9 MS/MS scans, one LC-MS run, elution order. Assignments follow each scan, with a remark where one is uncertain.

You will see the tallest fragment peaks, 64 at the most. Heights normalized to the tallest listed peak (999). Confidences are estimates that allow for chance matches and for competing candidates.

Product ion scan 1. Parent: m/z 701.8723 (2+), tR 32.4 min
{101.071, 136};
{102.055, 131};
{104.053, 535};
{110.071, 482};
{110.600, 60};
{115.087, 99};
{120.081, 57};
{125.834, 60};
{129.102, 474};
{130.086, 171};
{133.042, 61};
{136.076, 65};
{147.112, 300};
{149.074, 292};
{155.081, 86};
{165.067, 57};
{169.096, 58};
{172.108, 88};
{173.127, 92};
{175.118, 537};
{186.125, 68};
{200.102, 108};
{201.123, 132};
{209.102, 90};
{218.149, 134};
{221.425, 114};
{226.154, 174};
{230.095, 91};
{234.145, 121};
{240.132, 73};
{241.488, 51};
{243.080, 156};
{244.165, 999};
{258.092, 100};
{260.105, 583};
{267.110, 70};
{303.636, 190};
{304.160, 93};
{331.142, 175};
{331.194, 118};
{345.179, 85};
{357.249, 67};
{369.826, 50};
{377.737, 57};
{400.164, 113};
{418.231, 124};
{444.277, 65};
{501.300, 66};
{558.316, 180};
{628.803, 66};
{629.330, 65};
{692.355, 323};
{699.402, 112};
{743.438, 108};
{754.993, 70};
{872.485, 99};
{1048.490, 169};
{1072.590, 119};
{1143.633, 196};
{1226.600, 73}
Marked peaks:
m/z 147.112: y1
m/z 244.165: y2
m/z 357.249: y3
m/z 444.277: y4
m/z 501.300: y5
m/z 558.316: y6
m/z 743.438: y7
m/z 872.485: y8
m/z 1072.590: y10
m/z 1143.633: y11
m/z 260.105: b2
m/z 331.142: b3
m/z 129.102: y1-H2O
m/z 130.086: y1-NH3
m/z 226.154: y2-H2O
m/z 243.080: b2-NH3
m/z 400.164: b4-H2O
m/z 172.108: int(QA-CO)
m/z 173.127: int(SI-CO)
m/z 200.102: int(QA)
m/z 201.123: int(SI)
m/z 101.071: immonium Q
m/z 102.055: immonium E
m/z 104.053: immonium M
Ranking:
1. MQASIEK(cam)GGSLPK [medium]

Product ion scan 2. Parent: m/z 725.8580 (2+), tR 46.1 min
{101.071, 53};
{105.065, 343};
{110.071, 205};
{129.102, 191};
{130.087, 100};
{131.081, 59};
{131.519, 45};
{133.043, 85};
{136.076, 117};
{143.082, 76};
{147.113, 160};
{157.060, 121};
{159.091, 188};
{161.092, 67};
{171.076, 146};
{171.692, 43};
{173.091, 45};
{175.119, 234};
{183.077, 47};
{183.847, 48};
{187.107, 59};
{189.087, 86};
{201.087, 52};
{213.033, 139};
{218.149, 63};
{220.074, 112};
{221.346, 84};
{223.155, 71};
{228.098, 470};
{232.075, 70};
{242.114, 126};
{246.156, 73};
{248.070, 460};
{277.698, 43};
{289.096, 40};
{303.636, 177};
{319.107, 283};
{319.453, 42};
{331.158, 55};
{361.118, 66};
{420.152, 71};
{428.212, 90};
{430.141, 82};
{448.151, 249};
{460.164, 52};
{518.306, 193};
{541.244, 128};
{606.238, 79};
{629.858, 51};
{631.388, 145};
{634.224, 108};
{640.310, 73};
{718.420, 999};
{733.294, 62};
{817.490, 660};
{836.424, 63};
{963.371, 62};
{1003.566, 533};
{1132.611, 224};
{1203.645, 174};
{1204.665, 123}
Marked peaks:
m/z 175.119: y1
m/z 246.156: y2
m/z 518.306: y4
m/z 631.388: y5
m/z 718.420: y6
m/z 817.490: y7
m/z 1003.566: y8
m/z 1132.611: y9
m/z 1203.645: y10
m/z 248.070: b2
m/z 319.107: b3
m/z 448.151: b4
m/z 634.224: b5
m/z 733.294: b6
m/z 430.141: b4-H2O
m/z 220.074: a2
m/z 420.152: a4
m/z 606.238: a5
m/z 173.091: int(AE-CO)
m/z 183.077: int(AE-H2O)
m/z 187.107: int(VS)
m/z 201.087: int(AE)
m/z 232.075: int(C(cam)A)
m/z 361.118: int(C(cam)AE)
m/z 133.043: immonium C(cam)
m/z 159.091: immonium W
Ranking:
1. SC(cam)AEWVSLSK(cam)AR [medium]

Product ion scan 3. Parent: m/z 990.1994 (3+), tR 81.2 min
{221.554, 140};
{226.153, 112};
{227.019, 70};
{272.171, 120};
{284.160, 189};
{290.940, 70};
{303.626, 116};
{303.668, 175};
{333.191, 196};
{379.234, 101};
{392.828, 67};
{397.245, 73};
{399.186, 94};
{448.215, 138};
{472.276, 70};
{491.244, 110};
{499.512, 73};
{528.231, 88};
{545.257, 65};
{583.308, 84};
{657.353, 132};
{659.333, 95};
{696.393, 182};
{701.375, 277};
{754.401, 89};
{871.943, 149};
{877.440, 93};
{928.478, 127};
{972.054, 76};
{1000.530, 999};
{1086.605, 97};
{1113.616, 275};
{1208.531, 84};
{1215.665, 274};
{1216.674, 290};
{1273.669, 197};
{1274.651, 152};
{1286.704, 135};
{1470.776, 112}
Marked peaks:
m/z 491.244: y4
m/z 701.375: y6
m/z 1000.530: y9
m/z 1113.616: y10
m/z 1470.776: y13
m/z 1286.704: y23(2+)
m/z 284.160: b2
m/z 397.245: b3
m/z 1273.669: b11
m/z 871.943: b15(2+)
m/z 928.478: b16(2+)
m/z 379.234: b3-H2O
m/z 226.153: int(PK)
m/z 583.308: int(PKDEI)
m/z 696.393: int(PKDEIL)
Ranking:
1. K(cm)PLPDHVSIVEPKDEILPTTPISEQK [very low]

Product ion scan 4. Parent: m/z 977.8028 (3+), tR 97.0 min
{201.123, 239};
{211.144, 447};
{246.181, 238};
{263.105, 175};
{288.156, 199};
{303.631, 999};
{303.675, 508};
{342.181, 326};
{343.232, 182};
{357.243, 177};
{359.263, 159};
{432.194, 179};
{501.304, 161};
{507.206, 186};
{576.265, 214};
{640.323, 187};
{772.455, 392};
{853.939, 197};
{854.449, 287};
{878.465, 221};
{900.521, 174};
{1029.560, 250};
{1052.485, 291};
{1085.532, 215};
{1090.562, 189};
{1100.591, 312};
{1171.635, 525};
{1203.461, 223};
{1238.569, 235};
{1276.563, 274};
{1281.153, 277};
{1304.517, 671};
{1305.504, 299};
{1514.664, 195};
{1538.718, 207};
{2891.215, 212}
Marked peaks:
m/z 246.181: y2
m/z 359.263: y3
m/z 772.455: y7
m/z 900.521: y8
m/z 1029.560: y9
m/z 1100.591: y10
m/z 1171.635: y11
m/z 1203.461: b10
m/z 1304.517: b11
m/z 1514.664: b13
Ranking:
1. DVDERNEC(cam)GQTPLMIAAEQGNLEIVK selected as M+2 [fairly high]
Formula: C121H201N35O45S2; Intensity explained: 31%; Protein match: Kinase D-interacting substrate of 220 kDa (KIDINS220, Q9ULH0); Location: 30-55

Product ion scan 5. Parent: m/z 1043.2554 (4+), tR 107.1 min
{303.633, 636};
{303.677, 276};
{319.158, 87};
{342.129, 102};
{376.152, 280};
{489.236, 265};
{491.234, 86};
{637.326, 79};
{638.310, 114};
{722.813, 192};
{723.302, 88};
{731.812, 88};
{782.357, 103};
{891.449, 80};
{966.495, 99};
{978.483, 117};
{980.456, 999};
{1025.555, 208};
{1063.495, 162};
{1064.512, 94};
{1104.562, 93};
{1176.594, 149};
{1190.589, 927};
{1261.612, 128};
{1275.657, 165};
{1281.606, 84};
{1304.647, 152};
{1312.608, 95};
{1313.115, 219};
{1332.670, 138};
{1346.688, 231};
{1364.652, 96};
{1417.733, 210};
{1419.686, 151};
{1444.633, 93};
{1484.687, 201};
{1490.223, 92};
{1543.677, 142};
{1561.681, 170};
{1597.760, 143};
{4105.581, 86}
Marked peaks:
m/z 782.357: y6
m/z 980.456: y8
m/z 1190.589: y10
m/z 1261.612: y11
m/z 1332.670: y12
m/z 731.812: b12(2+)
m/z 1561.681: b13
m/z 1312.608: b23(2+)
m/z 1444.633: b12-H2O
m/z 722.813: b12-H2O(2+)
m/z 723.302: b12-NH3(2+)
m/z 1543.677: b13-H2O
m/z 342.129: int(PED)
m/z 1313.115: b23(2+) isotope
Ranking:
1. LVNEM(ox)TQHYENSVPEDLTVHVGDIVAAPLPTNGSWYR selected as M+2 [low]

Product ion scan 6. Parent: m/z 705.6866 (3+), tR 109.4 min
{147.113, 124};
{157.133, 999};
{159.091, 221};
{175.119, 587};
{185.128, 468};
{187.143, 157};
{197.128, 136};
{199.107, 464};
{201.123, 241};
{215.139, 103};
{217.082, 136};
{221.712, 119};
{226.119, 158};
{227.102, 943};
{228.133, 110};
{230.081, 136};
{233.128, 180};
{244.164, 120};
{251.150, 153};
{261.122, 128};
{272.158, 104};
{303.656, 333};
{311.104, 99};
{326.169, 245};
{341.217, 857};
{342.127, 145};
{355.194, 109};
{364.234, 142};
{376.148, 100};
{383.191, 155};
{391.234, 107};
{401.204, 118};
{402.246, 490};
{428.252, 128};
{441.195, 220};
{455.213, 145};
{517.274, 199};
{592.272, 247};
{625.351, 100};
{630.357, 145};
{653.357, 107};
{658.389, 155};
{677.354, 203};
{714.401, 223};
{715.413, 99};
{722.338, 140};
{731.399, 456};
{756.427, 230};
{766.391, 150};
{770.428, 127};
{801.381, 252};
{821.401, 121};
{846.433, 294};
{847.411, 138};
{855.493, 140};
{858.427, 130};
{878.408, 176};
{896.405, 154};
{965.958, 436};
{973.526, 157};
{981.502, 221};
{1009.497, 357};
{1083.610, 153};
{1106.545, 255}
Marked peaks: -
Ranking: no reliable match

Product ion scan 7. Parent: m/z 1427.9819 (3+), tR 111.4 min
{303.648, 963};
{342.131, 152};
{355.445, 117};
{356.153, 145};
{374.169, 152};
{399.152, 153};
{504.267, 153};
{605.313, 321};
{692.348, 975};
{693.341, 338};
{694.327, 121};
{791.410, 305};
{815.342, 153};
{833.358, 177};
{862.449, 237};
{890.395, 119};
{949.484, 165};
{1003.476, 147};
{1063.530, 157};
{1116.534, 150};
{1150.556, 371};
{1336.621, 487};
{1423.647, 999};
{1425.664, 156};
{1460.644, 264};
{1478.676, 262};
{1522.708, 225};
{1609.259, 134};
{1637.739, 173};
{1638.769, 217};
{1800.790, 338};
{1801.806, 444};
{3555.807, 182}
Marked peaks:
m/z 504.267: y4
m/z 605.313: y5
m/z 692.348: y6
m/z 791.410: y7
m/z 862.449: y8
m/z 949.484: y9
m/z 1063.530: y10
m/z 1150.556: y11
m/z 1336.621: y13
m/z 1423.647: y14
m/z 1522.708: y15
m/z 1637.739: y16
m/z 1800.790: y17
m/z 374.169: b4
m/z 1478.676: b14
m/z 356.153: b4-H2O
m/z 815.342: b8-NH3
m/z 1460.644: b14-H2O
m/z 342.131: int(PED)
m/z 399.152: int(GPED)
m/z 1801.806: y17 isotope
Ranking:
1. NTTGIEESTDGM(ox)ILGPEDLSYQIYDVSGESNSAVSTEDLK selected as M+1 [fairly high]
Formula: C179H282N44O75S; Intensity explained: 70%; Protein match: La-related protein 4 (LARP4, Q71RC2); Location: 81-120

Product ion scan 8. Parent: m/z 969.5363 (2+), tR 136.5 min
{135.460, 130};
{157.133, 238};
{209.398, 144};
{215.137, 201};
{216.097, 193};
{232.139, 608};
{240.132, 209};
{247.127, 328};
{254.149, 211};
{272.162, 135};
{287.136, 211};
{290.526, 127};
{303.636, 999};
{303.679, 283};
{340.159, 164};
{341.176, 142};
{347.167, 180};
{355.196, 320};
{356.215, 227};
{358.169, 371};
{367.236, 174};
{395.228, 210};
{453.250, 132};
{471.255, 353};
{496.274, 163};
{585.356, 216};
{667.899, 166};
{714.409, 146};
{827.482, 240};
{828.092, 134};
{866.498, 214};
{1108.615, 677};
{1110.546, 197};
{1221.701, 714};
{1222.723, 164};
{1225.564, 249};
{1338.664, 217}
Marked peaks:
m/z 247.127: y2
m/z 395.228: b4
m/z 496.274: b5
m/z 866.498: b8
m/z 1108.615: b10
m/z 1221.701: b11
m/z 667.899: b12(2+)
m/z 254.149: a3
m/z 216.097: int(SGA)
m/z 287.136: int(SGAA)
m/z 356.215: int(ELI)
Ranking:
1. Q(-nh3)AVITKELIEIISGAAALD [very low]

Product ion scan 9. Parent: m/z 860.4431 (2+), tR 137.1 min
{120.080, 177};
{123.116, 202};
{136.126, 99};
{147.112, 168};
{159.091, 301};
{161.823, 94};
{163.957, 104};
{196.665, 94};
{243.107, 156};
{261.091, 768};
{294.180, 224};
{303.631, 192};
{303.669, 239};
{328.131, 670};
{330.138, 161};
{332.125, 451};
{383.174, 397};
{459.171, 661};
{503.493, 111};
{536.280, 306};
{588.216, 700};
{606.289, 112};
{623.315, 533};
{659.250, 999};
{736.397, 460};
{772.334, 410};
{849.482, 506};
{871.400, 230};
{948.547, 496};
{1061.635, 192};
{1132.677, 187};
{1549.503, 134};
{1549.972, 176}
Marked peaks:
m/z 147.112: y1
m/z 294.180: y2
m/z 536.280: y4
m/z 623.315: y5
m/z 736.397: y6
m/z 849.482: y7
m/z 948.547: y8
m/z 1061.635: y9
m/z 1132.677: y10
m/z 328.131: b3
m/z 459.171: b4
m/z 588.216: b5
m/z 659.250: b6
m/z 772.334: b7
m/z 871.400: b8
m/z 606.289: y5-NH3
m/z 243.107: int(NQ)
m/z 261.091: int(ME)
m/z 330.138: int(SNQ)
m/z 332.125: int(MEA)
m/z 120.080: immonium F
Ranking:
1. C(pyrocam)ALMEALVLISNQFK [medium]

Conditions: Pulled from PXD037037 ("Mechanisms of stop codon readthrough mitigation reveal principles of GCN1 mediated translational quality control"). Species in the dataset: Caenorhabditis elegans and Homo sapiens. Protease used: trypsin. Acquisition: HCD on Q Exactive HF.